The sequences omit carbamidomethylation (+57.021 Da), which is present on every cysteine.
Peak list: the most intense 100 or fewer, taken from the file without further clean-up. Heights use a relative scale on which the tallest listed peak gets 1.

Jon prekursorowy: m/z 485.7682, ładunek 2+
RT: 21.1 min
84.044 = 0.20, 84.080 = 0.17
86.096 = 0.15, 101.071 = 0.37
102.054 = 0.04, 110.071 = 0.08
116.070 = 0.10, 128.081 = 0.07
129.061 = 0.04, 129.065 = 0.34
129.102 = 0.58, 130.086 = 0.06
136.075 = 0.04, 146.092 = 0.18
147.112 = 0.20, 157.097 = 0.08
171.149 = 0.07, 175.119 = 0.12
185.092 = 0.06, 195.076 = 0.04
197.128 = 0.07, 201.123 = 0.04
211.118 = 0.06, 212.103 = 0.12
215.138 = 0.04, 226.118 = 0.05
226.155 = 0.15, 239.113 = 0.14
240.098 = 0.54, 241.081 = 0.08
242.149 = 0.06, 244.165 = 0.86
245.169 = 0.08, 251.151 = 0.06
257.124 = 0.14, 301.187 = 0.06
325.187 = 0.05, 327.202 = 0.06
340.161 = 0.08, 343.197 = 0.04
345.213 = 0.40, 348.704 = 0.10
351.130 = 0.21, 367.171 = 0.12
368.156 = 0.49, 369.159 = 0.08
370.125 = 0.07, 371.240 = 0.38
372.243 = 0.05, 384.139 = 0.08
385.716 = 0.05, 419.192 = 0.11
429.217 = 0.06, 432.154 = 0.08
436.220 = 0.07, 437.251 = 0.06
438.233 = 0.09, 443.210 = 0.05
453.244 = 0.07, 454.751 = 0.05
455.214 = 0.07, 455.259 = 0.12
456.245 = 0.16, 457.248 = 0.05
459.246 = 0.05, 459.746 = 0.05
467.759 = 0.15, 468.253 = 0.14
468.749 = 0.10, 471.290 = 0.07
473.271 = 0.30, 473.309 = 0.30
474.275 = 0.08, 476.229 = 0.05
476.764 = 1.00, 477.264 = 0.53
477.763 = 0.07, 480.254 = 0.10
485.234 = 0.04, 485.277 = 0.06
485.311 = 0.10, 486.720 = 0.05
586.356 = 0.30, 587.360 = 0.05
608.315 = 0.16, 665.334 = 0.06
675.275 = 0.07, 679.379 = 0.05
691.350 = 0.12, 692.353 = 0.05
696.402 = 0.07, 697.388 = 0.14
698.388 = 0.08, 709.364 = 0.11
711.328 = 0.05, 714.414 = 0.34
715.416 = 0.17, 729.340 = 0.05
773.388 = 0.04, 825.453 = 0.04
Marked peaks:
y1	147.112
y2	244.165
y3	345.213
y4	473.271
y5	586.356
y6	714.414
b2	257.124
y1-H2O	129.102
y1-NH3	130.086
y2-H2O	226.155
y3-H2O	327.202
y4-H2O	455.259
y4-NH3	456.245
y6-H2O	696.402
y6-NH3	697.388
y6-H2O 2+	348.704
y7-NH3	825.453
b2-H2O	239.113
b2-NH3	240.098
b3-H2O	367.171
b3-NH3	368.156
b4-H2O	480.254
b5-H2O	608.315
b6-H2O	709.364
a1	101.071
p-H2O 2+	476.764
int QI	242.149
int IQT-H2O	325.187
int IQT	343.197
imm Q-NH3	84.044
imm K-NH3	84.080
imm L/I	86.096
y2 13C	245.169
b3-NH3 13C	369.159
y4-NH3 13C	457.248
y4 13C	474.275
p-H2O 2+ 13C	477.264
p-H2O 2+ 13C2	477.763
y5 13C	587.360
y6-NH3 13C	698.388
y6 13C	715.416
Best candidate: QQQIQTPK
Estimated confidence: 0.99
Molecular formula: C41H71N13O14
Monoisotopic mass: 969.5243 Da
Explained intensity: 63%
Bond coverage: 6 of 7
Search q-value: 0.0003

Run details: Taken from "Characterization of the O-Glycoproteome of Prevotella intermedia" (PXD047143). The biological material was derived from Prevotella intermedia ATCC 25611 = DSM 20706. Experimental condition: strain: ATCC 25611. Proteolysis was carried out with trypsin. Acquired on Orbitrap Fusion Lumos.